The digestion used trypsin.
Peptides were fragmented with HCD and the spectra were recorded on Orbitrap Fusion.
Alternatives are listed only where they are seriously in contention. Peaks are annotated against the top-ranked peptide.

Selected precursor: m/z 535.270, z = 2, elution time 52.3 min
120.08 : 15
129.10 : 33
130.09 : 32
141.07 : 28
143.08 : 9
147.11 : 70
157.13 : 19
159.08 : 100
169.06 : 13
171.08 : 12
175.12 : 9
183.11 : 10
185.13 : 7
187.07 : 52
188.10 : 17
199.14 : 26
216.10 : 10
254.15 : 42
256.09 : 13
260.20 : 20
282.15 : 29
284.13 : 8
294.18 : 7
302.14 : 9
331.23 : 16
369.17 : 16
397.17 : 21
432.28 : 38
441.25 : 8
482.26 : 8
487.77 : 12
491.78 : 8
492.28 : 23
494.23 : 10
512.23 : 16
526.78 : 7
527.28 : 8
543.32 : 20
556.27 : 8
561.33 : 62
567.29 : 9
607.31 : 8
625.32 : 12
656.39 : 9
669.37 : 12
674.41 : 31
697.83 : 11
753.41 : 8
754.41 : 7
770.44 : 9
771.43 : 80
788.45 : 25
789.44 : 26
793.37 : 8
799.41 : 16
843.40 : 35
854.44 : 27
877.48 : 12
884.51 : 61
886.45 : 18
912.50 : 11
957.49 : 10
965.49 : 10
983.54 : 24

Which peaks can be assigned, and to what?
{"147.11": "y1", "294.18": "y2", "441.25": "y3", "556.27": "y4", "669.37": "y5", "854.44": "y7", "216.10": "b2", "129.10": "y1-H2O", "130.09": "y1-NH3", "256.09": "b3-NH3", "188.10": "a2", "120.08": "F immonium"}

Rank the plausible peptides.
NTGQLDFFK, 0.99

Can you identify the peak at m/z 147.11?
What appears at m/z 147.11 is y1, namely the last residue (K), charge 1+.

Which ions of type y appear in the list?
y1, y2, y3, y4, y5 and y7.

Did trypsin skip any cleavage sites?
Count: 0.